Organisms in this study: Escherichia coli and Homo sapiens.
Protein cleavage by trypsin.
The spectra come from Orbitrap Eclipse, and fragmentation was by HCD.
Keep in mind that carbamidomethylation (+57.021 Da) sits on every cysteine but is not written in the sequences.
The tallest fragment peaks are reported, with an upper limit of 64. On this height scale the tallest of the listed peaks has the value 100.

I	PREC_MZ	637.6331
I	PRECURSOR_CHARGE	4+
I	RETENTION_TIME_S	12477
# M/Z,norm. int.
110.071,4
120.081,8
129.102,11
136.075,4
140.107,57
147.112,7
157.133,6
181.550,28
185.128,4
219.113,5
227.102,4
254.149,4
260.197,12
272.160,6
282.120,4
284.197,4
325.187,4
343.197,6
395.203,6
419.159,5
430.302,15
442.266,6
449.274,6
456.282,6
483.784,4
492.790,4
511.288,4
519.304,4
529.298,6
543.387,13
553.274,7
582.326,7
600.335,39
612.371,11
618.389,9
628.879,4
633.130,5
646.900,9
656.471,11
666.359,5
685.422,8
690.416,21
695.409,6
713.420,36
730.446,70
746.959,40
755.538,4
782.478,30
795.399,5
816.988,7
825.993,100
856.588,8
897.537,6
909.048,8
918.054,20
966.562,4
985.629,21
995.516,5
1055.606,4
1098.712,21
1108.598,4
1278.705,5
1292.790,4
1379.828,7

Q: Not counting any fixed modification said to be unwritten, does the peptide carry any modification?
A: Yes, specifically propionylation on K8.

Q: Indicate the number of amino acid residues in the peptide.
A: Peptide length = 24 residues.

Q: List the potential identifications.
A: KELASALK[Propionyl]SALSGHLETVILGLLK, probability 0.90

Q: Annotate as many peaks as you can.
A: y1 +K at 147.11, y2 +L at 260.20, y4 +GL at 430.30, y5 +L at 543.39, y6 +I at 656.47, y7 +V at 755.54, y8 +T at 856.59, y9 +E at 985.63, y10 +L at 1098.71, y11 2+ +H at 618.39, y12 +G at 1292.79, y12 2+ at 646.90, y13 +S at 1379.83, y13 2+ at 690.42, y14 2+ +L at 746.96, y15 2+ +A at 782.48, y16 2+ +S at 825.99, y17 2+ +K[Propionyl] at 918.05, y17 3+ at 612.37, b4 at 442.27, b5 +S at 529.30, b6 +A at 600.34, b7 +L at 713.42, b8 +K[Propionyl] at 897.54, b8 2+ at 449.27, b9 2+ +S at 492.79, b10 +A at 1055.61, y1-H2O at 129.10, y16-H2O 2+ at 816.99, y17-H2O 2+ at 909.05, b5-H2O at 511.29, b6-H2O at 582.33, b7-H2O at 695.41, b9-H2O at 966.56, b9-H2O 2+ at 483.78, b10-H2O 2+ at 519.30, a7 at 685.42, precursor-H2O 4+ at 633.13, int(LA-CO) at 157.13, int(LA) at 185.13, int(K[Propionyl]S-H2O) at 254.15, int(K[Propionyl]S) at 272.16, int(SGH) at 282.12, int(ILG) at 284.20, int(K[Propionyl]SA-H2O) at 325.19, int(K[Propionyl]SA) at 343.20, int(LSGH) at 395.20, int(SALK[Propionyl]) at 456.28, immonium H at 110.07

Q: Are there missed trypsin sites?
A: 1 in total, after K1.

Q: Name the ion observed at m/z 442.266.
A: m/z 442.266 = b4; the first 4 residues (KELA), charge 1+.

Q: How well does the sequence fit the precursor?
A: m/z calculated: 637.6335. Resulting error: -0.6 ppm.

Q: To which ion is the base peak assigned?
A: The peak at m/z 825.993 is the ion y16 2+, which here means the last 16 residues (SALSGHLETVILGLLK), charge 2+.